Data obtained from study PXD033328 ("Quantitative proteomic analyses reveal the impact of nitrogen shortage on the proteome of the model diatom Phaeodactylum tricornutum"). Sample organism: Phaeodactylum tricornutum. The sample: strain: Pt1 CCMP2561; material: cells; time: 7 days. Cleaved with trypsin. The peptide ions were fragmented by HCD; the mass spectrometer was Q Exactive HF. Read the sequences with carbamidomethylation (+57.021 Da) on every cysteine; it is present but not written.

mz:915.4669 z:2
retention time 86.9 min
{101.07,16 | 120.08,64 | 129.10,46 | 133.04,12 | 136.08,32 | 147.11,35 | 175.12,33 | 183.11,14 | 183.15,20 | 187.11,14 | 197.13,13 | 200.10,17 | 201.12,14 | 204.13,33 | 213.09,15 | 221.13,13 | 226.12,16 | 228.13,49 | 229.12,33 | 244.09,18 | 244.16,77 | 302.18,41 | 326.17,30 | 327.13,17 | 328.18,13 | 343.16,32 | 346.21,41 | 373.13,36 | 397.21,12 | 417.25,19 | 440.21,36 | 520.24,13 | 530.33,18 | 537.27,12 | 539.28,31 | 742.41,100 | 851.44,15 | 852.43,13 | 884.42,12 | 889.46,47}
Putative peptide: LDVQDEQLFPDLAAAGK, probability 99%
Modified residues: none
Chemical formula: C81H128N20O28
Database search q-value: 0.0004
Source protein: Uncharacterized protein (PHATRDRAFT_31811, B7FPE7)
Protein positions: 296-312
Taxon: Phaeodactylum tricornutum
Order not shown by the fragments: L1-D2, Q4-F9, P10-D11
Peak assignments: imm Q = 101.07 | imm F = 120.08 | y1-H2O = 129.10 | y1 = 147.11 | y2-NH3 = 187.11 | int. AAG = 200.10 | a2 = 201.12 | y2 = 204.13 | b2 = 229.12 | int. PDL = 326.17 | b3 = 328.18 | int. DVQ = 343.16 | y4 = 346.21 | int. QDE = 373.13 | int. PDLA = 397.21 | y5 = 417.25 | y6 = 530.33 | int. PDLAAA = 539.28 | y8 = 742.41